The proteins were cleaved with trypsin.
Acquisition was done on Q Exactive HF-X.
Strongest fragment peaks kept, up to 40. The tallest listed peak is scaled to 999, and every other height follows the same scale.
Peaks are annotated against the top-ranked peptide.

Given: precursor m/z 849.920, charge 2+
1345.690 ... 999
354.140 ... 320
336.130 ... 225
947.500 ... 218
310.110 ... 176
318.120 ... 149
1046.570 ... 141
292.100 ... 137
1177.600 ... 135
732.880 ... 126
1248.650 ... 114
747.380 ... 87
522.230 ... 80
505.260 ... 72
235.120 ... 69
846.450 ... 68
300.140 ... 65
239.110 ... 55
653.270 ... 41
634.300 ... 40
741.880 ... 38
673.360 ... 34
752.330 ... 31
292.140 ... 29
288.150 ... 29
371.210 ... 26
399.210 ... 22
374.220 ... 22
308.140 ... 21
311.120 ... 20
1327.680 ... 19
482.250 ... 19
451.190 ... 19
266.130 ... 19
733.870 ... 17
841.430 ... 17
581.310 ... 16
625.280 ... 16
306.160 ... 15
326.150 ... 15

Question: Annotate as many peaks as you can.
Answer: [(374.220, "y_4"), (505.260, "y_5"), (634.300, "y_6"), (747.380, "y_7"), (846.450, "y_8"), (947.500, "y_9"), (1046.570, "y_10"), (1177.600, "y_11"), (1248.650, "y_12"), (1345.690, "y_13"), (673.360, "y_13(2+)"), (741.880, "y_14(2+)"), (354.140, "b_3"), (451.190, "b_4"), (522.230, "b_5"), (653.270, "b_6"), (752.330, "b_7"), (1327.680, "y_13-H2O"), (732.880, "y_14-H2O(2+)"), (336.130, "b_3-H2O"), (326.150, "a_3"), (625.280, "a_6"), (235.120, "internal-HP"), (300.140, "internal-PAM")]

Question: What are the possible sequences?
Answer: DTHPAMVTVLEMGAAR [99%]

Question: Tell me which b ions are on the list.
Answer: b3, b4, b5, b6 and b7.

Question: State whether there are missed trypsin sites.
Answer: Zero.